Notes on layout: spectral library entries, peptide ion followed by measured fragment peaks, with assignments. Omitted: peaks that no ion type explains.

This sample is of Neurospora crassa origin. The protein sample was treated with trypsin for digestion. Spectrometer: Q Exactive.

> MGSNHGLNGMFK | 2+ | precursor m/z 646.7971
104.053 [28] = imm. M
110.072 [64] = imm. H
120.081 [68] = imm. F
129.103 [100] = y1-H2O
130.087 [36] = y1-NH3
147.113 [57] = y1
189.070 [7] = b2
195.088 [4] = internal HG
228.134 [7] = internal LN
276.171 [9] = y2-H2O
294.181 [31] = y2
482.243 [4] = y4
766.393 [17] = y7
851.343 [8] = b9-NH3
868.373 [17] = b9
903.450 [4] = y8
Conf.: almost certain, 99%

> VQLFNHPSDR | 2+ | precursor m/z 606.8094
101.072 [57] = imm. Q
110.072 [42] = imm. H
120.081 [100] = imm. F
175.120 [89] = y1
228.135 [83] = b2
474.234 [70] = y4
611.289 [24] = y5
725.332 [30] = y6
872.399 [36] = y7
985.494 [45] = y8
Conf.: almost certain, 99%

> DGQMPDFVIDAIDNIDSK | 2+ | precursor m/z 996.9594
101.072 [71] = imm. Q
120.081 [51] = imm. F
129.103 [21] = y1-H2O
145.061 [9] = a2
147.114 [10] = y1
173.056 [37] = b2
234.146 [29] = y2
283.105 [29] = b3-H2O
301.115 [100] = b3
343.163 [10] = internal IDN
349.172 [19] = y3
360.157 [49] = internal PDF
432.153 [11] = b4
459.226 [27] = internal PDFV
576.301 [20] = y5
691.327 [22] = y6
804.415 [10] = y7
875.450 [14] = y8
990.477 [19] = y9
1103.563 [18] = y10
1202.631 [9] = y11
Conf.: almost certain, 99%